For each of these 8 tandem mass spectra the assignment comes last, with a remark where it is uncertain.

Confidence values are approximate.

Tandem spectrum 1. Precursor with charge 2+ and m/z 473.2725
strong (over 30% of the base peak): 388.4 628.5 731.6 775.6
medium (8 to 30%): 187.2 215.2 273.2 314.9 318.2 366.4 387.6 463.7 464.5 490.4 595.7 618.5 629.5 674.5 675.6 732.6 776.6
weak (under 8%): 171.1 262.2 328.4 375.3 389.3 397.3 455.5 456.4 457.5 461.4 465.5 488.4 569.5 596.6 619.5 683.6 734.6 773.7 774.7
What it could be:
  TLLQDLSR | probable
Fragment matches:
a(2): 187.2
b(2): 215.2
y(2): 262.2
b(3): 328.4
y(6)++: 366.4
y(3): 375.3
b(4): 456.4
parent-H2O++: 464.5
y(4): 490.4
y(5): 618.5
y(5) isotope: 619.5
y(6): 731.6
y(6) isotope: 732.6

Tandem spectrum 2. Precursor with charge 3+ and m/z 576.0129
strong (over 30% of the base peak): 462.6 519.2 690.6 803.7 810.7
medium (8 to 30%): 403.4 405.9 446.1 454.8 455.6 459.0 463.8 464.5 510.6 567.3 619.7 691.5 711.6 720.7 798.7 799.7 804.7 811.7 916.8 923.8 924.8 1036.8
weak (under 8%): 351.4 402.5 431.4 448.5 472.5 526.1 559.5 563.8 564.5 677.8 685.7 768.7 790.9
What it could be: not identified

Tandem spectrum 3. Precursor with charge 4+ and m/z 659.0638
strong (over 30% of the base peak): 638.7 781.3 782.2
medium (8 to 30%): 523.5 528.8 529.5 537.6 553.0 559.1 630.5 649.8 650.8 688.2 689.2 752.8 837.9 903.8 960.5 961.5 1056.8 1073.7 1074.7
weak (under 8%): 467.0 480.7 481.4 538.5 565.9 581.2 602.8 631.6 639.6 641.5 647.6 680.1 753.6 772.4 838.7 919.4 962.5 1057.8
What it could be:
  DM[Oxidation]M[Oxidation]HSYYIGEVDSATLPAKPTFK | probable
Fragment matches:
b(8)++ or y(10)++: 537.6
y(16)+++: 559.1
b(9)++: 565.9
y(11)++: 581.2
b(10)++: 630.5
y(12)++: 638.7
b(11)++: 680.1
y(13)++: 688.2
y(14)++: 752.8
y(16)++: 837.9
y(17)++: 919.4
b(7): 960.5
b(7) isotope: 961.5
y(10)-NH3: 1056.8
y(10)-NH3 isotope: 1057.8
y(10) or b(8): 1073.7

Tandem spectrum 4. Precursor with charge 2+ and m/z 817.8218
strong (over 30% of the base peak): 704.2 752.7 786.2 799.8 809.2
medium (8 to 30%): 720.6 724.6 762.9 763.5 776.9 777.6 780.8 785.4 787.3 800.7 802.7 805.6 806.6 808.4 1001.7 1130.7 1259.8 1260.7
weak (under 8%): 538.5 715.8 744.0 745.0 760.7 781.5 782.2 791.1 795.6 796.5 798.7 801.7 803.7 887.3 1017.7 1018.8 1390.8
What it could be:
  MPM[Oxidation]EENYWEMMK | favoured
  M[Oxidation]PMEENYWEMMK | outside chance
Fragment matches, taking the likeliest candidate:
y(4): 538.5
y(10)++: 704.2
y(5): 724.6
y(11)++: 752.7
parent-H2O++: 809.2
y(7): 1001.7
y(8): 1130.7
y(9): 1259.8
y(9) isotope: 1260.7

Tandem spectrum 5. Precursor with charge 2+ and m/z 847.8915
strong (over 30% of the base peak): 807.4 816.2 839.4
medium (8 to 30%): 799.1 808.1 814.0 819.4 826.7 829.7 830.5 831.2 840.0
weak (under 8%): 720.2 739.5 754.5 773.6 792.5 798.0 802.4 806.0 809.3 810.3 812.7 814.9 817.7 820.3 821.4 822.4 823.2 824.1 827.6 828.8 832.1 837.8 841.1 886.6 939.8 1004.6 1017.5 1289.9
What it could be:
  QQQSHFM[Oxidation]GFQANQK | uncertain
Fragment matches:
y(7): 792.5

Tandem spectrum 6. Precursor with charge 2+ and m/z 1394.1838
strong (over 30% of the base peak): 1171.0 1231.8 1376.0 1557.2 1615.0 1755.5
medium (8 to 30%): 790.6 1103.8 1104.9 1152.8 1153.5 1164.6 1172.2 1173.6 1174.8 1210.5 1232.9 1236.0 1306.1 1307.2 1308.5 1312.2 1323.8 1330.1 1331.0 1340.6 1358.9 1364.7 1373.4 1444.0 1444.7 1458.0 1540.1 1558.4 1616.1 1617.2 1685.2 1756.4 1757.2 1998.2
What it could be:
  DVM[Oxidation]DIVQNLEGNIVGADVVEFNPQR | probable
Fragment matches:
y(6): 790.6
y(9): 1103.8
y(9) isotope: 1104.9
b(10): 1173.6
y(10): 1174.8
y(11): 1231.8
y(11) isotope: 1232.9
y(12): 1331.0
y(13): 1444.0
b(13): 1458.0
y(15): 1615.0
y(15) isotope: 1616.1
b(19): 1998.2

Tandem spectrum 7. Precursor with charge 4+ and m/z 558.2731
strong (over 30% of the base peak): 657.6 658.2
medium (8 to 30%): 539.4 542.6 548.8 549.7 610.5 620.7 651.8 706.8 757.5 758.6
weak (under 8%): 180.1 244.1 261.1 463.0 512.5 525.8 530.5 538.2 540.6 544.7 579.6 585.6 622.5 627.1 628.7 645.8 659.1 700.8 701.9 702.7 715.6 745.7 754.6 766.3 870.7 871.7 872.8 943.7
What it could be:
  LM[Oxidation]SEEDKEQTVSNIANHIR | secure
Fragment matches:
b(2): 261.1
y(8)++: 463.0
y(9)++: 512.5
y(4): 539.4
y(14)+++: 542.6
y(5): 610.5
y(11)++: 627.1
y(17)+++: 657.6
y(18)+++: 706.8
b(13)++: 754.6

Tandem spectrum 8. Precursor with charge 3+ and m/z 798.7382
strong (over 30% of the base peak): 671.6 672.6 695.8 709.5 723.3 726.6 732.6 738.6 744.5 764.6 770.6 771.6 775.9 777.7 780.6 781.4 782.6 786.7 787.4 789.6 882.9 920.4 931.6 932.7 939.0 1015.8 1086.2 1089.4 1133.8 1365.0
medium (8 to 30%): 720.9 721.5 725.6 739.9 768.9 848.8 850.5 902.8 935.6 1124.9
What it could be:
  EMASVLLSALYADVMEPDQLAK | probable
Fragment matches:
y(6): 671.6
y(6) isotope: 672.6
b(14)++: 732.6
b(7): 744.5
y(14)++: 782.6
y(16)++: 882.9
y(8): 931.6
y(8) isotope: 932.7
b(10): 1015.8
b(20)++: 1089.4
b(21)++: 1124.9

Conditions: The sample was sourced from Selaginella moellendorffii. Proteolytic enzyme: trypsin. The experiment used Orbitrap Fusion Lumos as its mass spectrometer. The fragment scans are low resolution (about ±0.5 m/z).